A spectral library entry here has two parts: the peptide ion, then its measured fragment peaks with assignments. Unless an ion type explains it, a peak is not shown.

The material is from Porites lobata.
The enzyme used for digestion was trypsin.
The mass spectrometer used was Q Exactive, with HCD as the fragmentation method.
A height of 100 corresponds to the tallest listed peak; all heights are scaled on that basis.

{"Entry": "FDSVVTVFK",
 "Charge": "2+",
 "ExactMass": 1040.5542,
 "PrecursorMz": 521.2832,
 "peaks": [[84.08, 4, "immonium K-NH3"], [120.08, 100, "immonium F"], [129.10, 7, "y1-H2O"], [130.09, 3, "y1-NH3"], [147.11, 9, "y1"], [159.11, 5, "internal-SV-CO"], [187.11, 4, "internal-SV"], [201.12, 4, "internal-VT"], [235.11, 22, "a2"], [263.10, 21, "b2"], [286.18, 3, "internal-SVV"], [294.18, 16, "y2"], [332.12, 7, "b3-H2O"], [350.13, 4, "b3"], [387.22, 2, "internal-SVVT"], [393.25, 3, "y3"], [494.30, 10, "y4"], [593.37, 12, "y5"], [692.43, 4, "y6"], [779.47, 13, "y7"], [894.49, 5, "y8"]]}
ID confidence: 0.99

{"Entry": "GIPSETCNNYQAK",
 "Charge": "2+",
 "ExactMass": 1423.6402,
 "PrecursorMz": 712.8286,
 "peaks": [[102.06, 10, "immonium E"], [129.10, 39, "y1-H2O"], [130.09, 15, "y1-NH3"], [136.08, 39, "immonium Y"], [143.12, 37, "a2"], [147.11, 45, "y1"], [171.11, 9, "b2"], [218.15, 24, "y2"], [296.12, 22, "internal-PSE-H2O"], [314.13, 15, "internal-PSE"], [346.21, 9, "y3"], [618.77, 19, "y11-H2O(2+)"], [627.77, 100, "y11(2+)"], [840.37, 16, "y7"], [941.41, 30, "y8"], [1070.46, 28, "y9"], [1157.49, 40, "y10"], [1254.55, 12, "y11"]]}
ID confidence: 0.99

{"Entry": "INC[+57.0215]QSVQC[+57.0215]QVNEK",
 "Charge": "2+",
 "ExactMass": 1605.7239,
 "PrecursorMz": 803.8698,
 "peaks": [[129.10, 29, "y1-H2O"], [130.09, 17, "y1-NH3"], [133.04, 42, "immonium C(cam)"], [147.11, 43, "y1"], [200.14, 12, "a2"], [211.11, 16, "b2-NH3"], [228.13, 74, "b2"], [244.09, 20, "internal-NE"], [258.14, 21, "y2-H2O"], [275.08, 31, "internal-NC[+57.0215]"], [276.16, 22, "y2"], [289.10, 74, "internal-C[+57.0215]Q"], [358.12, 12, "internal-C[+57.0215]QS-H2O"], [373.17, 21, "y3-NH3"], [376.13, 16, "internal-C[+57.0215]QS"], [388.16, 58, "b3"], [390.20, 85, "y3"], [403.14, 23, "internal-NC[+57.0215]Q"], [489.27, 40, "y4"], [499.19, 12, "b4-NH3"], [516.22, 12, "b4"], [603.26, 12, "b5"], [617.33, 25, "y5"], [681.30, 13, "y11-H2O(2+)"], [690.30, 14, "y11(2+)"], [777.36, 67, "y6"], [887.40, 16, "y7-H2O"], [888.39, 44, "y7-NH3"], [905.41, 80, "y7"], [1004.48, 48, "y8"], [1091.51, 100, "y9"], [1202.55, 20, "y10-NH3"], [1219.57, 28, "y10"], [1379.60, 25, "y11"]]}
ID confidence: 0.99

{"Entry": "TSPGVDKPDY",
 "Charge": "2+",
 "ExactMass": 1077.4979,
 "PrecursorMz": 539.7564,
 "peaks": [[84.08, 10, "immonium K-NH3"], [101.11, 3, "immonium K"], [136.08, 9, "immonium Y"], [161.09, 21, "a2"], [182.08, 3, "y1"], [189.09, 14, "b2"], [254.15, 6, "internal-PGV"], [369.18, 9, "internal-PGVD"], [394.16, 8, "y3"], [436.71, 3, "y8-H2O(2+)"], [445.72, 100, "y8(2+)"], [497.27, 6, "internal-PGVDK"], [522.25, 3, "y4"], [637.28, 6, "y5"], [718.34, 3, "y6-H2O"], [736.35, 5, "y6"], [793.37, 18, "y7"], [890.42, 8, "y8"]]}
ID confidence: 0.99

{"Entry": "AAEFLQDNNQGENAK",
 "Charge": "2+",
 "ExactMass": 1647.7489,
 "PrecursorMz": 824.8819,
 "peaks": [[115.09, 28, "a2"], [120.08, 27, "immonium F"], [129.10, 14, "y1-H2O"], [130.09, 11, "y1-NH3"], [143.08, 89, "b2"], [147.11, 23, "y1"], [201.09, 13, "internal-AE"], [218.15, 16, "y2"], [233.16, 22, "internal-FL-CO"], [242.15, 10, "internal-LQ"], [244.09, 9, "internal-QD"], [249.12, 10, "internal-EF-CO"], [261.16, 15, "internal-FL"], [272.12, 100, "b3"], [277.12, 30, "internal-EF"], [315.17, 12, "y3-NH3"], [332.19, 36, "y3"], [348.16, 21, "internal-AEF"], [391.20, 22, "a4"], [419.19, 40, "b4"], [443.23, 9, "y4-H2O"], [461.24, 19, "y4"], [504.28, 20, "a5"], [518.26, 41, "y5"], [532.28, 23, "b5"], [559.25, 8, "y10(2+)"], [629.29, 12, "y6-NH3"], [646.32, 13, "y6"], [760.35, 17, "y7"], [874.40, 34, "y8"], [972.40, 12, "y9-NH3"], [989.43, 70, "y9"], [1099.48, 15, "y10-H2O"], [1100.46, 53, "y10-NH3"], [1117.49, 68, "y10"], [1213.55, 8, "y11-NH3"], [1230.57, 45, "y11"], [1377.64, 15, "y12"]]}
ID confidence: 0.99